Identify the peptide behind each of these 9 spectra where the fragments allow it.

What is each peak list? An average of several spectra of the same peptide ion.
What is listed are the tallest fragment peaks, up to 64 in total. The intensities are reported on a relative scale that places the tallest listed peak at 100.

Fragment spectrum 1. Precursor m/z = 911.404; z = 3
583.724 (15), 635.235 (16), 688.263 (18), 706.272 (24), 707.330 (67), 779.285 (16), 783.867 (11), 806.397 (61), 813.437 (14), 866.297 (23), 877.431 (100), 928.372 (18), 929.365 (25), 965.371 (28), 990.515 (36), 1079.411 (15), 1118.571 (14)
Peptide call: TASC[+57.0215]GGTAC[+57.0215]VNSFGDEQLAVDM[+15.9949]LANK [90%]
Order taken from the database: T1-T7, F13-E16, D21-K26
Identified fragments: 707.330 = y6, 806.397 = y7, 877.431 = y8, 990.515 = y9, 1118.571 = y10, 783.867 = y14(2+), 635.235 = b7, 706.272 = b8, 866.297 = b9, 965.371 = b10, 1079.411 = b11, 813.437 = y8-CH4SO, 688.263 = b8-H2O

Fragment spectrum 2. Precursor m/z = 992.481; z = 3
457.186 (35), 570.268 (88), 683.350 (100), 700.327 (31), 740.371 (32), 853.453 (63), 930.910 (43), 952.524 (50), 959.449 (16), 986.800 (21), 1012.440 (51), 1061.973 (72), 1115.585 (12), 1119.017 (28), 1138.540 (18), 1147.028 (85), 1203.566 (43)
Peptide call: TPEEILGIVYGTGNSAQHGGFFPQGADGR [90%]
Order taken from the database: T1-E4, G11-F22, P23-R29
Identified fragments: 700.327 = y7, 930.910 = y19(2+), 1012.440 = y20(2+), 1061.973 = y21(2+), 1147.028 = y23(2+), 1203.566 = y24(2+), 457.186 = b4, 570.268 = b5, 683.350 = b6, 740.371 = b7, 853.453 = b8, 952.524 = b9, 1115.585 = b10, 1138.540 = b22(2+), 986.800 = precursor-NH3(3+)

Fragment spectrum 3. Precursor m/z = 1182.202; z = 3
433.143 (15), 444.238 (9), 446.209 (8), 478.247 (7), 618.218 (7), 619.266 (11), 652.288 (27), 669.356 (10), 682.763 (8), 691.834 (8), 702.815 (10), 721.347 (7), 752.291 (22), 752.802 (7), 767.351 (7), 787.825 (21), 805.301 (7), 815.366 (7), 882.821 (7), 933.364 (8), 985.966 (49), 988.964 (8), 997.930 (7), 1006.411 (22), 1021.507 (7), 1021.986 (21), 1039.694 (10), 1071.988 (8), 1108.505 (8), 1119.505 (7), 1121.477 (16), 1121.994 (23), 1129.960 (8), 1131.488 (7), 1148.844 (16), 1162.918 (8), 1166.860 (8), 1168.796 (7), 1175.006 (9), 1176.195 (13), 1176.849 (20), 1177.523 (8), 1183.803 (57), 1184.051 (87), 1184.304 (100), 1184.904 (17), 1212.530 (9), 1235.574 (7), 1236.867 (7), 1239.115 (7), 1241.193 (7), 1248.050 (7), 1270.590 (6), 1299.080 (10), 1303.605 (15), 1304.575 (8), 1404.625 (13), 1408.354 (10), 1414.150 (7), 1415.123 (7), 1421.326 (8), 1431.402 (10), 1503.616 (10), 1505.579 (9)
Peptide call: QSGC[+57.0215]PSTSGAGGDNNLAPLDLQTPTVFEN[+0.9840]NYYR [50%] or QSGC[+57.0215]PSTSGAGGDNNLAPLDLQTPTVFENN[+0.9840]YYR [40%]
Localization is not certain.
Identified fragments (top candidate): 1006.411 = y7, 1303.605 = y10, 652.288 = y10(2+), 1404.625 = y11, 702.815 = y11(2+), 985.966 = y16(2+), 1021.507 = y17(2+), 1414.150 = y26(2+), 433.143 = b4, 805.301 = b8, 933.364 = b10, 1503.616 = b16, 1176.195 = precursor-H2O(3+)

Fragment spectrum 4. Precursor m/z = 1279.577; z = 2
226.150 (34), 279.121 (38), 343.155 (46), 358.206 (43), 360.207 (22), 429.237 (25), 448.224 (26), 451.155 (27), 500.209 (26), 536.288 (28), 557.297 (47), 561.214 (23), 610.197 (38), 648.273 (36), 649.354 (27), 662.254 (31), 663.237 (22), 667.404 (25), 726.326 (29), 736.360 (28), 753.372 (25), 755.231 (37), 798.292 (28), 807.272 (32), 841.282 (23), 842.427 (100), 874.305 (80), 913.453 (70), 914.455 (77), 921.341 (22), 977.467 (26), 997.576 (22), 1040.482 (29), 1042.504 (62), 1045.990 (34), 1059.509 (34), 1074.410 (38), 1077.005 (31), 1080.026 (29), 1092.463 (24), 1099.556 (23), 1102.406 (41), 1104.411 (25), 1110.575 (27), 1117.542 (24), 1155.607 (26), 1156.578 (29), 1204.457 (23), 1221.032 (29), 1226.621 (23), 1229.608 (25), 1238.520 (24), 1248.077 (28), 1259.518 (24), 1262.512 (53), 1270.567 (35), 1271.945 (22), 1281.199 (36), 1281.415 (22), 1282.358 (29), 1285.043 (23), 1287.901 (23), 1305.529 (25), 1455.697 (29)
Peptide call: TMDMMYTDITQ[+0.9840]ALEAN[+0.9840]GIQANPK [98%]
Order taken from the database: T1-M4, Y6-T7, D8-I9, T10-Q11, A12-L13, N16-I18, N21-K23
Identified fragments: 358.206 = y3, 429.237 = y4, 557.297 = y5, 842.427 = y8, 913.453 = y9, 1042.504 = y10, 1226.621 = y12, 1040.482 = y19(2+), 610.197 = b5, 874.305 = b7, 1102.406 = b9, 226.150 = y2-H2O, 1074.410 = a9, 1270.567 = precursor-H2O(2+), 914.455 = y9 M+1

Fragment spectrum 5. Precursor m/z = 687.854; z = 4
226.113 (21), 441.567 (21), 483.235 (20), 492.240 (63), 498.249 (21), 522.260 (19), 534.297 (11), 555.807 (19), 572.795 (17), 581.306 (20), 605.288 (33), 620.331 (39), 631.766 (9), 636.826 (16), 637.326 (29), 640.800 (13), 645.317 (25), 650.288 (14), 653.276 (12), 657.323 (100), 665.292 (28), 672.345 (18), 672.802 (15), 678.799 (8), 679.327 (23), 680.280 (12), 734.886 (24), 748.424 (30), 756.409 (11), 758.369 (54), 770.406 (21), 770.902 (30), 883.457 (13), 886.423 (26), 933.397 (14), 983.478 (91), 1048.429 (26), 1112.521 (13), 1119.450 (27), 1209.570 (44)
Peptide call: PVPKPQTPPPAETQAPEPQTPEQQR [90%]
Order taken from the database: P1-T7, P8-A11, T13-Q14, P21-R25
Identified fragments: 657.323 = y5, 758.369 = y6, 886.423 = y7, 983.478 = y8, 492.240 = y8(2+), 1112.521 = y9, 1209.570 = y10, 605.288 = y10(2+), 640.800 = y11(2+), 748.424 = b7, 555.807 = b11(2+), 620.331 = b12(2+), 734.886 = b14(2+), 770.406 = b15(2+), 883.457 = b17(2+), 483.235 = y8-H2O(2+), 226.113 = int PQ, 770.902 = b15(2+) M+1

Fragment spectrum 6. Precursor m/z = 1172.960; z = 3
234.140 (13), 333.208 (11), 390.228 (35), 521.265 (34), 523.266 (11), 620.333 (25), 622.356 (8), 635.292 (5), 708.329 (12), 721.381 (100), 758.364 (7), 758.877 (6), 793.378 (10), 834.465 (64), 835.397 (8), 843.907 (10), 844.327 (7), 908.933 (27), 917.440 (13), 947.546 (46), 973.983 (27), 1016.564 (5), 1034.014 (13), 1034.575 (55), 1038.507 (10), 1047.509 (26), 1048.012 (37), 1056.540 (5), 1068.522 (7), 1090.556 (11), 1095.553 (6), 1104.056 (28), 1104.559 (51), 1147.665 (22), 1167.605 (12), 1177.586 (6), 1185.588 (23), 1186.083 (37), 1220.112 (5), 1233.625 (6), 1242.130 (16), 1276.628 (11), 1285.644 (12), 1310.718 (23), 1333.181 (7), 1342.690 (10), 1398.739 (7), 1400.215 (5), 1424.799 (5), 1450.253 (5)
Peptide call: SWSFYRAGIAEFVATFLFLYISILTVMGVSK [95%]
Species: Zea mays
Order taken from the database: S1-I9, A10-F12, V13-A14, S30-K31
Identified fragments: 234.140 = y2, 333.208 = y3, 390.228 = y4, 521.265 = y5, 620.333 = y6, 721.381 = y7, 834.465 = y8, 947.546 = y9, 1034.575 = y10, 1147.665 = y11, 1310.718 = y12, 1068.522 = b9, 708.329 = b12(2+), 793.378 = b14(2+), 843.907 = b15(2+), 917.440 = b16(2+), 973.983 = b17(2+), 1047.509 = b18(2+), 1104.056 = b19(2+), 1185.588 = b20(2+), 1242.130 = b21(2+), 1285.644 = b22(2+), 1398.739 = b24(2+), 1016.564 = y10-H2O, 835.397 = b15-NH3(2+), 908.933 = b16-NH3(2+), 1038.507 = b18-H2O(2+), 1095.553 = b19-NH3(2+), 1233.625 = b21-NH3(2+), 1276.628 = b22-H2O(2+), 1333.181 = b23-H2O(2+), 1048.012 = b18(2+) M+1, 1104.559 = b19(2+) M+1, 1186.083 = b20(2+) M+1

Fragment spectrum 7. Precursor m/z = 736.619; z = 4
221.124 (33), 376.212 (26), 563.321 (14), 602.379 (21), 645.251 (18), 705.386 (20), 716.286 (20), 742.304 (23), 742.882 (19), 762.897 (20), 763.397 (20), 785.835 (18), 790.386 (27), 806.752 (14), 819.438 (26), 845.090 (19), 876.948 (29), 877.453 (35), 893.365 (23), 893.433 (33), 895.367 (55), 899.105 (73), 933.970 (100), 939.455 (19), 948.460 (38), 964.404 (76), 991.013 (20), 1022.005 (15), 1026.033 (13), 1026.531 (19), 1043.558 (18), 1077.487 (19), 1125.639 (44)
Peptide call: TFYDHTQAINDLDFHPESPILISAAK [90%]
Order taken from the database: T1-F2, Y3-Q7, F14-H15, P16-I20, S23-K26
Identified fragments: 376.212 = y4, 602.379 = y6, 1125.639 = y11, 563.321 = y11(2+), 705.386 = y13(2+), 762.897 = y14(2+), 819.438 = y15(2+), 876.948 = y16(2+), 933.970 = y17(2+), 1026.033 = y19(2+), 899.105 = y24(3+), 893.365 = b7, 964.404 = b8, 1077.487 = b9, 221.124 = a2, 763.397 = y14(2+) M+1, 877.453 = y16(2+) M+1, 1026.531 = y19(2+) M+1

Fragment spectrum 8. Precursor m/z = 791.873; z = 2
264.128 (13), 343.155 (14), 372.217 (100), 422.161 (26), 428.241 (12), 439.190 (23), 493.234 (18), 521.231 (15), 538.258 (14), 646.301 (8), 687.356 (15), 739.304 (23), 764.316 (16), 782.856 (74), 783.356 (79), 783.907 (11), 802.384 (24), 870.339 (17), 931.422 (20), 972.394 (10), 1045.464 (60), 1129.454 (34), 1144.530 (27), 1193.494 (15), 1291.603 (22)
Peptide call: QYFVNEDDTVPQK [99%]
Order taken from the database: Q1-Y2, D8-V10, P11-K13
Identified fragments: 372.217 = y3, 687.356 = y6, 802.384 = y7, 931.422 = y8, 1045.464 = y9, 1144.530 = y10, 1291.603 = y11, 646.301 = y11(2+), 439.190 = b3, 538.258 = b4, 422.161 = b3-NH3, 521.231 = b4-NH3, 764.316 = b6-NH3, 1193.494 = b10-H2O, 264.128 = a2, 782.856 = precursor-H2O(2+), 343.155 = int VNE, 783.356 = precursor-H2O(2+) M+1

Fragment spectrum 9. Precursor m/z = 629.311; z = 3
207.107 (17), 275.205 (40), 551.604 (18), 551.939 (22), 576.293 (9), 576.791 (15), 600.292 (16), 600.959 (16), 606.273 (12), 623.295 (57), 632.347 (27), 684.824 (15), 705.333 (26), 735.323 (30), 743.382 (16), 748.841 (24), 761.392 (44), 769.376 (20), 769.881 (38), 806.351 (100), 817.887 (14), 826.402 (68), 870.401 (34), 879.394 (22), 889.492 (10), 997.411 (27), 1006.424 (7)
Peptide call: SFNKEEFDKEIEDKK [99%]
Order taken from the database: F7-D8, I11-E12
Identified fragments: 275.205 = y2, 632.347 = y5, 761.392 = y6, 889.492 = y7, 576.293 = y9(2+), 705.333 = y11(2+), 769.376 = y12(2+), 826.402 = y13(2+), 600.292 = y14(3+), 606.273 = b5, 735.323 = b6, 997.411 = b8, 748.841 = b12(2+), 806.351 = b13(2+), 870.401 = b14(2+), 743.382 = y6-H2O, 817.887 = y13-NH3(2+), 207.107 = a2, 623.295 = precursor-H2O(3+)

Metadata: Sample from Zea mays. Fragmentation method: CID.